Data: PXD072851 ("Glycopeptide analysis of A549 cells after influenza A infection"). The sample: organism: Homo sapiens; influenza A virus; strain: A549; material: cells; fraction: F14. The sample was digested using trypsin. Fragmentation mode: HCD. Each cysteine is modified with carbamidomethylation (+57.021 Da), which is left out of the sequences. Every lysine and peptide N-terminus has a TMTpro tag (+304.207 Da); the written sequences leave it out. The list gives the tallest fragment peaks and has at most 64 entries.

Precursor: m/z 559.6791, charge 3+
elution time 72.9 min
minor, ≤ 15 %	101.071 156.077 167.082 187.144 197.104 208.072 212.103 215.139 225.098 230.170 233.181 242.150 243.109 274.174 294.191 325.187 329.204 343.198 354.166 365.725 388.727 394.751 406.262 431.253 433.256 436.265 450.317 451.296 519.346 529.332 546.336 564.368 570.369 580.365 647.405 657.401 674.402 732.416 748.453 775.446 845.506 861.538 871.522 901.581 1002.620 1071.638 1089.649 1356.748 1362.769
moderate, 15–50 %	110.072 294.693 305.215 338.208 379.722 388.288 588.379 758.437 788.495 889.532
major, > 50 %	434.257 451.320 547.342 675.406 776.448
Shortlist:
#1 EIQTLLSHK (0.99)
Molecular formula: C63[13C]14H131N15[15N]4O21
Theoretical neutral mass: 1676.0118 Da
Mass error: +2.2 ppm
Bond coverage: 8 of 8
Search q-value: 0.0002
Organism: Homo sapiens
Order not shown by the fragments: none
Fragment matches: 451.32 is y(1); 588.38 is y(2); 294.69 is y(2)^2; 338.21 is y(3)^2; 788.50 is y(4); 394.75 is y(4)^2; 901.58 is y(5); 451.30 is y(5)^2; 434.26 is b(1); 547.34 is b(2); 675.41 is b(3); 776.45 is b(4); 889.53 is b(5); 1002.62 is b(6); 1089.65 is b(7); 570.37 is y(2)-H2O; 657.40 is y(3)-H2O; 329.20 is y(3)-H2O^2; 529.33 is b(2)-H2O; 758.44 is b(4)-H2O; 871.52 is b(5)-H2O; 1071.64 is b(7)-H2O; 406.26 is a(1); 519.35 is a(2); 647.41 is a(3); 748.45 is a(4); 861.54 is a(5); 187.14 is internal-TL-CO; 197.10 is internal-SH-CO; 215.14 is internal-TL; 225.10 is internal-SH; 242.15 is internal-IQ; 325.19 is internal-IQT-H2O; 343.20 is internal-IQT; 101.07 is immonium Q; 110.07 is immonium H; 305.22 is tag ion